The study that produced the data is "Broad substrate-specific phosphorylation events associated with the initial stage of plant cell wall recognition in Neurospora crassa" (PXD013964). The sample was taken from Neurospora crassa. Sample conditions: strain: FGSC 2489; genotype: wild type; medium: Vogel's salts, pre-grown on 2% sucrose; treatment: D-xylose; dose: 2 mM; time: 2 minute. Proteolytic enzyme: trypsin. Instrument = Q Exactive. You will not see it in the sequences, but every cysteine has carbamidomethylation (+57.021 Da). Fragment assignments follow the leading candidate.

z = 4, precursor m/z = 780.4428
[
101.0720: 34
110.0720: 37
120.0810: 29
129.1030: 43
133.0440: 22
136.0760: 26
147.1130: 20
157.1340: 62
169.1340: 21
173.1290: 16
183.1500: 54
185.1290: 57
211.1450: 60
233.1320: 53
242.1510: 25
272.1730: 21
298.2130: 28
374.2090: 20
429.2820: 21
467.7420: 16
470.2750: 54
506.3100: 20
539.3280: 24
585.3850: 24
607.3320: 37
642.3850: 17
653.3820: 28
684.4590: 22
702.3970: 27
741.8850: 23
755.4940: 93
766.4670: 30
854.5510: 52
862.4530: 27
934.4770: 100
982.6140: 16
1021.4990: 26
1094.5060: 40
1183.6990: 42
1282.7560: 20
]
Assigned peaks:
* 147.1130 = y1 +K
* 429.2820 = y4 +PGK
* 585.3850 = y5 +R
* 684.4590 = y6 +V
* 755.4940 = y7 +A
* 854.5510 = y8 +V
* 982.6140 = y9 +Q
* 1183.6990 = y11 +SN
* 1282.7560 = y12 +V
* 185.1290 = b2 +AL
* 298.2130 = b3 +L
* 506.3100 = b5 +AH
* 653.3820 = b6 +F
* 766.4670 = b7 +L
* 741.8850 = b14^2
* 862.4530 = b16^2 +LQ
* 129.1030 = y1-18
* 157.1340 = a2
* 242.1510 = int(LQ)
* 101.0720 = imm(Q)
* 110.0720 = imm(H)
* 120.0810 = imm(F)
Best hit: ALLAHFLGKEEADSLQIVSNQVAVRPGKK
Estimated confidence: secure, 99%
Error: +3.9 ppm; Cleavages seen: 16 of 28; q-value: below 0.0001; Taxon: Neurospora crassa; Order not fixed by the main ion series: A1-L2, A4-H5, G8-S14, L15-Q16, S19-N20, P26-K28